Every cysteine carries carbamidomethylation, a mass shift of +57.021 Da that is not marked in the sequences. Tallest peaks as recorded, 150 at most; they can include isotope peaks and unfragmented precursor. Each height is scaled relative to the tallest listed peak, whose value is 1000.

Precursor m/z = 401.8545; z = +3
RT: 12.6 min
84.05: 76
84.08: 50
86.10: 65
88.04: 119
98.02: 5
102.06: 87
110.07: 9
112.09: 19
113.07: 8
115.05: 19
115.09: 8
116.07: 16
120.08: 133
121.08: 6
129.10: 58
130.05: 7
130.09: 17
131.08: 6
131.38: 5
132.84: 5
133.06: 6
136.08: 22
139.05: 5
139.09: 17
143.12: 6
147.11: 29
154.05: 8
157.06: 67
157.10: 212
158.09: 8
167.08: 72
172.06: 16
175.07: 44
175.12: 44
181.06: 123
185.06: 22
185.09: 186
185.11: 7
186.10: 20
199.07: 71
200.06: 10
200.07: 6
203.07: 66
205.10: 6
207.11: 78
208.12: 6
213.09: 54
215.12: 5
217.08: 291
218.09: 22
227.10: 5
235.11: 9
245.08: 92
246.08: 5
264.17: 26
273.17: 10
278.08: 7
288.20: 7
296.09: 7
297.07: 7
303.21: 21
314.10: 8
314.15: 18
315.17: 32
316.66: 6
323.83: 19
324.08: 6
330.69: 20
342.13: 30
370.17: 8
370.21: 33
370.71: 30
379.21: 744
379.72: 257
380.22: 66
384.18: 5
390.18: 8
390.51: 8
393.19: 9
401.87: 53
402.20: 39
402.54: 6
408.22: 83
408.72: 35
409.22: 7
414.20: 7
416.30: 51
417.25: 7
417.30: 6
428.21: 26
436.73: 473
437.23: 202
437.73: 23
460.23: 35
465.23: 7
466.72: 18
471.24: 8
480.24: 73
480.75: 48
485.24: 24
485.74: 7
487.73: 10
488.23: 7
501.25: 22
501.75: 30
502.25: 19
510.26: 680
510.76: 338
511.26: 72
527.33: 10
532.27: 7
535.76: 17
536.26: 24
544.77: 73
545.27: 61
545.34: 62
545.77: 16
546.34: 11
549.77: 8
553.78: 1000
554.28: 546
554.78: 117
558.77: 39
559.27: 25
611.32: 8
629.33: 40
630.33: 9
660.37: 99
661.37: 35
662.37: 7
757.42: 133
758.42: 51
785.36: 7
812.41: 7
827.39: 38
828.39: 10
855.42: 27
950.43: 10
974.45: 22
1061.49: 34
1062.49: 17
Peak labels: 147.11 y1+, 303.21 y2+, 416.30 y3+, 545.34 y4+, 273.17 y4++, 660.37 y5+, 330.69 y5++, 757.42 y6+, 379.21 y6++, 436.73 y7++, 480.24 y8++, 245.08 b2+, 129.10 y1-H2O+, 130.09 y1-NH3+, 527.33 y4-H2O+, 264.17 y4-H2O++, 370.21 y6-H2O++, 855.42 y7-NH3+, 428.21 y7-NH3++, 471.24 y8-H2O++, 535.76 y9-H2O++, 314.10 b3-H2O+, 88.04 a1+, 217.08 a2+, 175.07 int(SD-CO), 185.06 int(SD-H2O), 185.09 int(DP-CO), 203.07 int(SD), 213.09 int(DP), 342.13 int(PDE), 84.05 imm. E-H2O, 84.08 imm. K-NH3, 86.10 imm. L/I, 102.06 imm. E, 112.09 imm. R-NH3, 186.10 int(DP-CO) isotope, 218.09 a2+ isotope, 246.08 b2+ isotope, 370.71 y6-H2O++ isotope, 379.72 y6++ isotope, 380.22 y6++ 2nd isotope, 437.23 y7++ isotope, 437.73 y7++ 2nd isotope, 480.75 y8++ isotope, 546.34 y4+ isotope, 661.37 y5+ isotope, 662.37 y5+ 2nd isotope, 758.42 y6+ isotope
Top hit: DESDPDEIRK (0.99)
PTMs: none
Chemical formula: C48H78N14O22
Theoretical neutral mass: 1202.5415 Da
Precursor mass error: +0.1 ppm
Intensity explained: 45%
Bond coverage: 8 of 9
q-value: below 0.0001
Protein: Heat shock 70 kDa protein cognate 5 (NEZAVI_LOCUS8019, A0A9P0MPP5)

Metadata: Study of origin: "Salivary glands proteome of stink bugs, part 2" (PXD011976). The sample originates from Nezara viridula. Digestion of the proteins employed trypsin. Measurements were performed with Q Exactive Plus as the instrument.